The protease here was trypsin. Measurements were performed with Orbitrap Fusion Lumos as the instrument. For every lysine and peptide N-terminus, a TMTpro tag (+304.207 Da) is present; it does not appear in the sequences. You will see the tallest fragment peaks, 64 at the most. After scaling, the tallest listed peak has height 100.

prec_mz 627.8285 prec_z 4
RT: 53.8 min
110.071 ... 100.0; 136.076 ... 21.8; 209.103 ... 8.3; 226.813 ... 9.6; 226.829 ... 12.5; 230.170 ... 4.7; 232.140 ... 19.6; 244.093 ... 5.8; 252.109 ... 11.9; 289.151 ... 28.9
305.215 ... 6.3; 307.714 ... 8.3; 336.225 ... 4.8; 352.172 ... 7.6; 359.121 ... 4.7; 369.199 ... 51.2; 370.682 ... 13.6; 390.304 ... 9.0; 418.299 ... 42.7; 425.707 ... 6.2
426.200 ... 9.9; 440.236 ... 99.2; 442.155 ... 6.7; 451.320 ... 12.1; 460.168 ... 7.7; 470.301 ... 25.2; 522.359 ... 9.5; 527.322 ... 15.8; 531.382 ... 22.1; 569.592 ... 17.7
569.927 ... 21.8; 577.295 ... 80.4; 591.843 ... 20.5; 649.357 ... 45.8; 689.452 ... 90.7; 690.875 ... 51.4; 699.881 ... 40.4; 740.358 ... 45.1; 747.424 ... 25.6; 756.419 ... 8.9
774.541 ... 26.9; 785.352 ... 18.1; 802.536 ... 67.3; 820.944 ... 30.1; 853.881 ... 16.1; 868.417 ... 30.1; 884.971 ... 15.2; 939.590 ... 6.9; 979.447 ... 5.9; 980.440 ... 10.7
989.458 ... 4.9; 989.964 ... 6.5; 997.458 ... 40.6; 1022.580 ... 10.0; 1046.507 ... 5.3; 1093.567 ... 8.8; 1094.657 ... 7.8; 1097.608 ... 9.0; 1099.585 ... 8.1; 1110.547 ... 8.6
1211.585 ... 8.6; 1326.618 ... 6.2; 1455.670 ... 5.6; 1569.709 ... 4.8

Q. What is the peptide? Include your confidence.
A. LLTGIHNEDTIEQYHAHGR
P(correct): 0.99

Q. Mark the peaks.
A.
110.071 → H immonium
440.236 → y4
689.452 → b4
577.295 → y5
802.536 → b5
690.875 → b10-H2O(2+)
369.199 → y3
649.357 → b9(2+)
740.358 → y6
418.299 → b1
997.458 → y8
699.881 → b10(2+)
820.944 → b12(2+)
868.417 → y7
289.151 → y5(2+)
774.541 → a5
747.424 → b11-H2O(2+)
470.301 → b6(2+)
531.382 → b2
136.076 → Y immonium
569.927 → y14(3+) M+1
591.843 → b8(2+)
232.140 → y2
785.352 → y13(2+)
569.592 → y14(3+)
853.881 → y14(2+)
527.322 → b7(2+)
884.971 → b13(2+)
370.682 → y6(2+)
252.109 → int HN
980.440 → y8-NH3
426.200 → y7-NH3(2+)
390.304 → a1
756.419 → b11(2+)
1110.547 → y9
1211.585 → y10
209.103 → int HA
460.168 → int NEDT
352.172 → y3-NH3
939.590 → b6
989.964 → y17(2+) M+1
305.215 → tag ion
1326.618 → y11
979.447 → y8-H2O
244.093 → int NE
1455.670 → y12
989.458 → y17(2+)
1569.709 → y13
359.121 → int NED

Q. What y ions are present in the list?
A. y2, y3, y4, y5, y6, y7, y8, y9, y10, y11, y12, y13, y14 and y17.

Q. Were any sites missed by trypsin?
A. The peptide contains none.

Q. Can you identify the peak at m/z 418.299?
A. The peak at m/z 418.299 is b1: the first residue (L), charge 1+.

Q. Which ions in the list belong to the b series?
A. b1, b2, b4, b5, b6, b7, b8, b9, b10, b11, b12 and b13.